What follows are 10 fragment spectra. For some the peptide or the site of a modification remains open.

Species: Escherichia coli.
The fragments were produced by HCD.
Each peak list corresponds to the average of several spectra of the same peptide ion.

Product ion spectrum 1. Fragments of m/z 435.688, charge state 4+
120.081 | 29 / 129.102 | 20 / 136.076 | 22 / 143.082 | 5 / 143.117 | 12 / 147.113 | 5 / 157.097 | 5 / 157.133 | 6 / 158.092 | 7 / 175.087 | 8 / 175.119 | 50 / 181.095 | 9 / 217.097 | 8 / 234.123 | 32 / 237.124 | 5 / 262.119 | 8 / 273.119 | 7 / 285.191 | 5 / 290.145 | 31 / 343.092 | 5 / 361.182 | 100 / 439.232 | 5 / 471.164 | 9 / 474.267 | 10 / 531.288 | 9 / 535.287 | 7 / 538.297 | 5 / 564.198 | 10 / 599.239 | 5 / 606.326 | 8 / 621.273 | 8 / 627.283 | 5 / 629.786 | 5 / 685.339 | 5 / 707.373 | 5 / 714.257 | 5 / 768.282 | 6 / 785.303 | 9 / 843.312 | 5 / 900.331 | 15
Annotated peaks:
175.119 → y1
290.145 → y2
361.182 → y3
181.095 → y3²⁺
474.267 → y4
531.288 → y5
262.119 → b2
158.092 → y1-NH3
273.119 → y2-NH3
234.123 → a2
120.081 → immonium F
Putative IDs:
* NFDNM(+15.99)R(+42.01)EDEGLADR | 0.90
Source protein: Alkyl hydroperoxide reductase C (ahpC, P0AE08)
Position in protein: 107-120
Organism: Escherichia coli

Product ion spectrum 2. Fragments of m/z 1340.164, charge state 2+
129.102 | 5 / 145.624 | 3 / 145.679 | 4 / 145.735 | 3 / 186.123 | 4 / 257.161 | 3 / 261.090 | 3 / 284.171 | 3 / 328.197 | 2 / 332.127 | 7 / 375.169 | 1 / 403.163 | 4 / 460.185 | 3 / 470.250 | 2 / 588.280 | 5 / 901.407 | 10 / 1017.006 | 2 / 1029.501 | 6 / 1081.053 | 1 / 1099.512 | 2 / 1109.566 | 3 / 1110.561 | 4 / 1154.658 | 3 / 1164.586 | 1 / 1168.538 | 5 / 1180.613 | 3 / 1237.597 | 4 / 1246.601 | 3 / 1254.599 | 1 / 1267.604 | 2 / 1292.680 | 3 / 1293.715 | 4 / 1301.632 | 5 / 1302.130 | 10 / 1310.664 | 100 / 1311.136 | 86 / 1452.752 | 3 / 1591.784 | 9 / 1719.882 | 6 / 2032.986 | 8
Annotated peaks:
284.171 → y2
470.250 → y3
261.090 → b2
332.127 → b3
403.163 → b4
460.185 → b5
588.280 → b6
901.407 → b9
1029.501 → b10
1452.752 → b14
129.102 → y1-H2O
375.169 → a4
Putative IDs:
* MEAAGKPTDKPNLVC(+57.02)GPVQICWHK | 0.90

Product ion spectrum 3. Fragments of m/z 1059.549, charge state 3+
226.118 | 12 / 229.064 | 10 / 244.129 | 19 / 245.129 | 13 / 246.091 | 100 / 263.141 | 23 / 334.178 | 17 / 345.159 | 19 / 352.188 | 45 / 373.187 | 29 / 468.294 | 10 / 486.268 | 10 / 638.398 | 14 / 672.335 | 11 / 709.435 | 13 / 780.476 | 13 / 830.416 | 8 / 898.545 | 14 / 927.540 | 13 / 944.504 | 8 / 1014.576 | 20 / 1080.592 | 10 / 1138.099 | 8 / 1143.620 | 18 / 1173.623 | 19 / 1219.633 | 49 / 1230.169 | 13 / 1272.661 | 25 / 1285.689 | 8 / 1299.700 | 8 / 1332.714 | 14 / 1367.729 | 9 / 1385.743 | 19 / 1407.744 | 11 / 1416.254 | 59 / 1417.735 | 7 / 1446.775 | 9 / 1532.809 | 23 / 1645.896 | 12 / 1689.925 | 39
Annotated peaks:
468.294 → y4
638.398 → y6
709.435 → y7
780.476 → y8
927.540 → y9
1014.576 → y10
1143.620 → y11
1272.661 → y12
1385.743 → y13
246.091 → b2
345.159 → b3
830.416 → b7
1367.729 → y13-H2O
1285.689 → y24-H2O²⁺
1407.744 → y26-H2O²⁺
229.064 → b2-NH3
244.129 → internal-DK
245.129 → internal-PF
373.187 → internal-PFQ
486.268 → internal-PFQL
672.335 → internal-PFQLAD
Putative IDs:
* MNVPFQLADSALDKLF(+0.98)LEESFAAGLHALK | 0.90
Source protein: Phosphoserine aminotransferase (serC, P23721)
Position in protein: 298-326
Organism: Escherichia coli

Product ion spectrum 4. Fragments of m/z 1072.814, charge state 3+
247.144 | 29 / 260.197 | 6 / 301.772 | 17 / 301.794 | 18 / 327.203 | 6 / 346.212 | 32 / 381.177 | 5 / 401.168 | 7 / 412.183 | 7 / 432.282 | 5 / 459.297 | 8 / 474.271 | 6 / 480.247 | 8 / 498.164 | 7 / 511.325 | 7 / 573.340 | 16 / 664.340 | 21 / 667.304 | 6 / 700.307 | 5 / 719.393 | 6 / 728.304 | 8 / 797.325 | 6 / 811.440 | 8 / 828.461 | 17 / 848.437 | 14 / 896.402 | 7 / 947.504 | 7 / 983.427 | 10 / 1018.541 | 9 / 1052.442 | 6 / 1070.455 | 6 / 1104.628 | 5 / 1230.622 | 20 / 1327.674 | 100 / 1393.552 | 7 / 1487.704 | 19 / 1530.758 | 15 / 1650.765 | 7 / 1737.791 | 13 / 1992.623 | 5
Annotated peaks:
260.197 → y2
432.282 → y4
719.393 → y7
848.437 → y8
947.504 → y9
1018.541 → y10
1230.622 → y12
1327.674 → y13
664.340 → y13²⁺
247.144 → b2
474.271 → b4
327.203 → internal-VIN
381.177 → internal-PPDA
412.183 → internal-PNAE
480.247 → internal-PPDAV
Putative IDs:
* FVINPGT(+79.97)PNAEC(+57.02)GVSYCPPDAVEATDTALK | 0.65
* FVINPGTPNAEC(+57.02)GVS(+79.97)YCPPDAVEATDTALK | 0.15
* FVINPGTPNAEC(+57.02)GVSY(+79.97)CPPDAVEATDTALK | 0.05
Localization is not certain.
Source protein: Fe/S biogenesis protein NfuA (nfuA, P63020)
Position in protein: 28-57
Organism: Escherichia coli

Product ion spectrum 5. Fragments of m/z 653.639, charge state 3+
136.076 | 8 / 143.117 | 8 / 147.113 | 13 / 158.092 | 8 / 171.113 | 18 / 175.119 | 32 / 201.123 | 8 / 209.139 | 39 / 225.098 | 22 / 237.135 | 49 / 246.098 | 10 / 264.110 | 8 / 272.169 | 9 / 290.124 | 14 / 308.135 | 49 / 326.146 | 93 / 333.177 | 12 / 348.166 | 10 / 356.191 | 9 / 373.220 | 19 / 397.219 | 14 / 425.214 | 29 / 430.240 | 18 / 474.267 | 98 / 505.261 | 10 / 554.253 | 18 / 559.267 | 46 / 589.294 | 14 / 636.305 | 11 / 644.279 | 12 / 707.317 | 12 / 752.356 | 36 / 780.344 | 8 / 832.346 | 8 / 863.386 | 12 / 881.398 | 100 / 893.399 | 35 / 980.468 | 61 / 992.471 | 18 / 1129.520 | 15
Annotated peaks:
147.113 → y1
333.177 → y3
505.261 → y5
707.317 → y7
893.399 → y8
992.471 → y9
1129.520 → y10
780.344 → y14²⁺
171.113 → b2
143.117 → a2
Putative IDs:
* LGTQANNMHVWSDATGQ(+0.98)K | 0.99
Source protein: Inner membrane lipoprotein DcrB (dcrB, P0AEE1)
Position in protein: 65-82
Organism: Escherichia coli

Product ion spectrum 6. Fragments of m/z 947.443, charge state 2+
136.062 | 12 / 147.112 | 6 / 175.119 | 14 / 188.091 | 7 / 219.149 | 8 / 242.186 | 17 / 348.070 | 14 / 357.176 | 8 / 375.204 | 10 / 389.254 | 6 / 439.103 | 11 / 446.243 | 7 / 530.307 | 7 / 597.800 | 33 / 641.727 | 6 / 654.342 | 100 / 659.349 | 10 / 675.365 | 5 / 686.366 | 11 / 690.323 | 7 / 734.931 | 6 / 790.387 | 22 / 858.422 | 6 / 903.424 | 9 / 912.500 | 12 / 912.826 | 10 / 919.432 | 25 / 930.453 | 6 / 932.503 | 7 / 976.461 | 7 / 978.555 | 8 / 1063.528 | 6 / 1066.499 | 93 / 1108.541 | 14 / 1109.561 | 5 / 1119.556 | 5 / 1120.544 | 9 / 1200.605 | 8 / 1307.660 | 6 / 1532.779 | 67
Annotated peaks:
175.119 → y1
690.323 → y7
919.432 → y9
Putative IDs:
* MIQEQTMLN(+15.99)VADNSGAR | 0.60
* something unlisted | 0.40

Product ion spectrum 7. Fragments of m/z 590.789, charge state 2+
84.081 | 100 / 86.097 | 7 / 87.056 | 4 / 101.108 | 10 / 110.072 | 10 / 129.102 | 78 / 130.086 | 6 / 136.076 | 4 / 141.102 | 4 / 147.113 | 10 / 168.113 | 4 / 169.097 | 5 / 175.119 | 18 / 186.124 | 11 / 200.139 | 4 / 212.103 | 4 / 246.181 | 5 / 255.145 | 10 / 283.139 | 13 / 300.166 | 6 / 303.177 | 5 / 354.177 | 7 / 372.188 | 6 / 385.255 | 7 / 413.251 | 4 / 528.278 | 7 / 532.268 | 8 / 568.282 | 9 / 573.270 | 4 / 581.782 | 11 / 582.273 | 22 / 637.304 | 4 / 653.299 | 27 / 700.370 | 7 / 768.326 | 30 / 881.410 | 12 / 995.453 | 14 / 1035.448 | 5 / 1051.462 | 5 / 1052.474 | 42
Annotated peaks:
175.119 → y1
354.177 → y2
653.299 → y5
768.326 → y6
881.410 → y7
995.453 → y8
1052.474 → y9
186.124 → b2
300.166 → b3
413.251 → b4
528.278 → b5
1035.448 → y9-NH3
168.113 → b2-H2O
169.097 → b2-NH3
283.139 → b3-NH3
101.108 → a1
385.255 → a4
581.782 → prec-H2O²⁺
84.081 → immonium K-NH3
86.097 → immonium L/I
87.056 → immonium N
136.076 → immonium Y
Putative IDs:
* KGNLDANNY(+15.99)R | 0.80
* KGNIDANNY(+15.99)R | 0.15

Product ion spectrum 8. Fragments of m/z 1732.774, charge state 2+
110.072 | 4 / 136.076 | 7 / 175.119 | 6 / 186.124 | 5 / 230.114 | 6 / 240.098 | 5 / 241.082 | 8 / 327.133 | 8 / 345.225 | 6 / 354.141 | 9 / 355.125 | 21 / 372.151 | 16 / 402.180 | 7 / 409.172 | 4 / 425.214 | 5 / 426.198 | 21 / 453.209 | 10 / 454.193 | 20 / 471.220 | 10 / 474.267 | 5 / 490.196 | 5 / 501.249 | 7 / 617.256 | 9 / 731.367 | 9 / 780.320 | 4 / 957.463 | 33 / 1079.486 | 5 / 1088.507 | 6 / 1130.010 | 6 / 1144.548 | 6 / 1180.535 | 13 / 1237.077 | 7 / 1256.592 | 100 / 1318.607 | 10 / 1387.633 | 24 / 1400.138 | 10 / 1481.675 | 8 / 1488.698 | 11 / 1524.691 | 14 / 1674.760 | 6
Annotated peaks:
175.119 → y1
345.225 → y3
474.267 → y4
731.367 → y7
957.463 → y9
1088.507 → y10
1256.592 → y12
372.151 → b3
471.220 → b4
240.098 → b2-H2O
241.082 → b2-NH3
354.141 → b3-H2O
355.125 → b3-NH3
453.209 → b4-H2O
454.193 → b4-NH3
617.256 → b5-NH3
780.320 → b6-NH3
230.114 → a2
327.133 → internal-YY
426.198 → internal-VYY
490.196 → internal-YYY
110.072 → immonium H
136.076 → immonium Y
Putative IDs:
* QENVYYYITTLNENYH(+15.99)M(+15.99)PAMPEGAEEGIR | 0.90
Source protein: Pyruvate dehydrogenase E1 component (aceE, P0AFG8)
Position in protein: 683-711
Organism: Escherichia coli

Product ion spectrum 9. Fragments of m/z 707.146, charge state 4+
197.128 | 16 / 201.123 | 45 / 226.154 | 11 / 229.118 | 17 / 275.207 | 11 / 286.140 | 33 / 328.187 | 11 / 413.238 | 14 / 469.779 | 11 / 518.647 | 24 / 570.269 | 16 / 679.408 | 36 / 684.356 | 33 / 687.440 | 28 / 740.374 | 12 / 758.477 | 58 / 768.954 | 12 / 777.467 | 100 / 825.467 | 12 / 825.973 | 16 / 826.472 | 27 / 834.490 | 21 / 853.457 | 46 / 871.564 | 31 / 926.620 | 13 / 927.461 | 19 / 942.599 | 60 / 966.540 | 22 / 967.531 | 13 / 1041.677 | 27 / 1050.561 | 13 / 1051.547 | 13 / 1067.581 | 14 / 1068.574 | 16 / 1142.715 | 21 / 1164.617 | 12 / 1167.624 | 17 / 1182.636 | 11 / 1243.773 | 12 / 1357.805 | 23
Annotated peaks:
275.207 → y2
687.440 → y6
758.477 → y7
871.564 → y8
942.599 → y9
1041.677 → y10
1142.715 → y11
1243.773 → y12
1357.805 → y13
679.408 → y13²⁺
777.467 → y15²⁺
518.647 → y15³⁺
834.490 → y16²⁺
768.954 → y15-NH3²⁺
825.973 → y16-NH3²⁺
197.128 → internal-PV
201.123 → internal-TV
226.154 → internal-PK
229.118 → internal-EV
413.238 → internal-AEVL
826.472 → y16-NH3²⁺ M+1
Putative IDs:
* TC(+57.02)PKACIGIITNPVNTTVAIAAEVLKK | 0.90
Source protein: Malate dehydrogenase (mdh, P61889)
Position in protein: 108-134
Organism: Escherichia coli

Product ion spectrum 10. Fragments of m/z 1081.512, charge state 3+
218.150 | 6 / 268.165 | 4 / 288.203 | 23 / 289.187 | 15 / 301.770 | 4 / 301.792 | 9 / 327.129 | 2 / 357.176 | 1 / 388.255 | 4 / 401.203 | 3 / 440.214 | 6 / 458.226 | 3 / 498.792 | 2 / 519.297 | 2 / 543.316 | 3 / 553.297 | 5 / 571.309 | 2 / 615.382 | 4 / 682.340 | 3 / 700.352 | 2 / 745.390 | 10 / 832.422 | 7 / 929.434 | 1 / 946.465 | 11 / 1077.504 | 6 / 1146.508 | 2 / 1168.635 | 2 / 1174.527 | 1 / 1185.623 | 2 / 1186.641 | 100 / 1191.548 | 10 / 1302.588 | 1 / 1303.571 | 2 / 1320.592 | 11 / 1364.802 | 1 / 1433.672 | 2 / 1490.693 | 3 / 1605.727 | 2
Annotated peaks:
218.150 → y2
289.187 → y3
388.255 → y4
519.297 → y5
745.390 → y7
832.422 → y8
946.465 → y9
1077.504 → y10
1191.548 → y11
1320.592 → y12
1433.672 → y13
1490.693 → y14
1605.727 → y15
929.434 → y9-NH3
1174.527 → y11-NH3
1302.588 → y12-H2O
1303.571 → y12-NH3
357.176 → internal-LEN
401.203 → internal-ATID
Putative IDs:
* AYGST(+79.97)NPINVVRATIDGLENMNSPEMVAAK | 0.25
* AYGS(+79.97)TNPINVVRATIDGLENMNSPEMVAAK | 0.25
* AY(+79.97)GSTNPINVVRATIDGLENMNSPEMVAAK | 0.20
* AYGSTNPINVVRAT(+79.97)IDGLENMNSPEMVAAK | 0.20
Localization is not certain.
Source protein: Small ribosomal subunit protein uS5 (rpsE, P0A7W1)
Position in protein: 127-156
Organism: Escherichia coli